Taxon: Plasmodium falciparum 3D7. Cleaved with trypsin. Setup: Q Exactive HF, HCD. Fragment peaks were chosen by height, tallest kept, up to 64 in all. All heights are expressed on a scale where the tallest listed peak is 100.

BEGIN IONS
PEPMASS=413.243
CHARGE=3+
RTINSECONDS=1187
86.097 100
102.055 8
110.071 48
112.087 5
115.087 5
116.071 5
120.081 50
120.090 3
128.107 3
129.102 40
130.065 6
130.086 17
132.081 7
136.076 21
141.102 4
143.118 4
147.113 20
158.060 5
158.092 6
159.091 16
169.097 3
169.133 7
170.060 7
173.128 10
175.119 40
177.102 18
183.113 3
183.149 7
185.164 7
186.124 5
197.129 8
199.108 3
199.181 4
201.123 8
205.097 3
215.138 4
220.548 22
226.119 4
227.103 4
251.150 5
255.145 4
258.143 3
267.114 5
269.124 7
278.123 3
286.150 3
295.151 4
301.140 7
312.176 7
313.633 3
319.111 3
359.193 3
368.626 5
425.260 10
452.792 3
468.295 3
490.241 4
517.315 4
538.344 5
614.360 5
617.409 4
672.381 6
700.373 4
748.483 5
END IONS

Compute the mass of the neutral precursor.
1236.707 Da = 3 × (m/z − 1.00728).

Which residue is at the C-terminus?
The residue is arginine (R).

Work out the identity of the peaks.
ion	m/z
y1	175.12
y2	312.18
y3	425.26
y4	538.34
y6	748.48
y7^2	452.79
y8^2	517.32
b2	205.10
b4	490.24
b6	700.37
y1-NH3	158.09
y2-NH3	295.15
a2	177.10
a6	672.38
int IH	251.15
int ER	286.15
imm(L/I)	86.10
imm(E)	102.06
imm(H)	110.07
imm(R-NH3)	112.09
imm(F)	120.08

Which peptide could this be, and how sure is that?
GFERPIIIHR - firm, 99%

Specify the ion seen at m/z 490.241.
m/z 490.241 is assigned as b4, that is, the first 4 residues (GFER), charge 1+.

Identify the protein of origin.
threonine--tRNA ligase (PF3D7_1126000, Q8IIA4), residues 864 to 873.

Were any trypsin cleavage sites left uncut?
None.